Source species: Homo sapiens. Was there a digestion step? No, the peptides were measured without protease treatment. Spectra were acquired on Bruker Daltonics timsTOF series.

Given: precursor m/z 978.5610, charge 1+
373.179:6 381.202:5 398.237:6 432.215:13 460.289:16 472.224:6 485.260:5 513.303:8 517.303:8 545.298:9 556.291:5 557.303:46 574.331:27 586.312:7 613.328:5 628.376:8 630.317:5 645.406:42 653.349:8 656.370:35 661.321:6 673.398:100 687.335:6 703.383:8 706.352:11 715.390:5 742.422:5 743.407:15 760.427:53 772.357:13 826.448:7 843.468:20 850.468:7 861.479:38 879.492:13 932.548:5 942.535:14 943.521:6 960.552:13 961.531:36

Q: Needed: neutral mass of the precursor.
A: Neutral mass: 977.554 Da; formula: (m/z − 1.00728) × 1.

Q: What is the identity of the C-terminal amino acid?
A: It is valine (V).

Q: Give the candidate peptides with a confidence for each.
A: KFLANVSTV
Probability: 0.99

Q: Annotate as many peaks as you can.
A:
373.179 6 none
381.202 5 none
398.237 6 int LANV
432.215 13 none
460.289 16 b4
472.224 6 none
485.260 5 none
513.303 8 none
517.303 8 none
545.298 9 none
556.291 5 none
557.303 46 b5-17
574.331 27 b5
586.312 7 none
613.328 5 none
628.376 8 none
630.317 5 none
645.406 42 a6
653.349 8 none
656.370 35 b6-17
661.321 6 none
673.398 100 b6
687.335 6 none
703.383 8 none
706.352 11 none
715.390 5 none
742.422 5 b7-18
743.407 15 b7-17
760.427 53 b7
772.357 13 none
826.448 7 none
843.468 20 b8-18
850.468 7 y8
861.479 38 b8
879.492 13 none
932.548 5 none
942.535 14 none
943.521 6 none
960.552 13 p-18
961.531 36 p-17

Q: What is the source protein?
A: Hemoglobin subunit alpha (HBA, P01966, Bos taurus), residues 128 to 136.

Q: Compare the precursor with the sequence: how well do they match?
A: The calculated value is m/z 978.5619, and the resulting error is -0.9 ppm.

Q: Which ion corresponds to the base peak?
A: m/z 673.398 = b6; the first 6 residues (KFLANV), charge 1+.